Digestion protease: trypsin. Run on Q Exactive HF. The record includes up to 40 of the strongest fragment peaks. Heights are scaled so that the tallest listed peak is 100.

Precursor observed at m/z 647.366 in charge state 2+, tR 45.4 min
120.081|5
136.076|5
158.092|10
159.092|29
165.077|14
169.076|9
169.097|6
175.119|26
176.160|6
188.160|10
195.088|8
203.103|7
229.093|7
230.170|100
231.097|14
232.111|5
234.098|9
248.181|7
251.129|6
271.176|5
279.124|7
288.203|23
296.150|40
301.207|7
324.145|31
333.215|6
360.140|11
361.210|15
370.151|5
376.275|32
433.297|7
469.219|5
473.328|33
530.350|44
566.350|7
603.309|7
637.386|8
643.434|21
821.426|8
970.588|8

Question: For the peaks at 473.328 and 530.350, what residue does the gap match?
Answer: The residue mass of glycine (G) is 57.021, which matches the gap of 57.022.

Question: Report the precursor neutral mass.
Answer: Result 1292.717 Da; calc: (m/z − 1.00728) × 2.

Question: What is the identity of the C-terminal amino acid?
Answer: K, that is, lysine.

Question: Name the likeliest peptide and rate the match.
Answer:
1) HWGGNVLGPK(tmt), 0.99

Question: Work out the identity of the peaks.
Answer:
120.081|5 [?]
136.076|5 [?]
158.092|10 [?]
159.092|29 [immonium W]
165.077|14 [?]
169.076|9 [?]
169.097|6 [?]
175.119|26 [?]
176.160|6 [?]
188.160|10 [?]
195.088|8 [?]
203.103|7 [?]
229.093|7 [internal GGN]
230.170|100 [tag ion]
231.097|14 [?]
232.111|5 [?]
234.098|9 [?]
248.181|7 [?]
251.129|6 [?]
271.176|5 [?]
279.124|7 [?]
288.203|23 [?]
296.150|40 [a(2)]
301.207|7 [?]
324.145|31 [b(2)]
333.215|6 [?]
360.140|11 [?]
361.210|15 [?]
370.151|5 [?]
376.275|32 [y(1)]
433.297|7 [?]
469.219|5 [?]
473.328|33 [y(2)]
530.350|44 [y(3)]
566.350|7 [?]
603.309|7 [?]
637.386|8 [?]
643.434|21 [y(4)]
821.426|8 [?]
970.588|8 [y(8)]

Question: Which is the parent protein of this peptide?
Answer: Large ribosomal subunit protein eL8 (Rpl7a, P12970), residues 236 to 245; number of other genes with the same peptide: 1.

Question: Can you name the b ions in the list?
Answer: b2.

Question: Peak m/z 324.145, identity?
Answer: That's b(2) at m/z 324.145, in other words the first 2 residues (HW), charge 1+.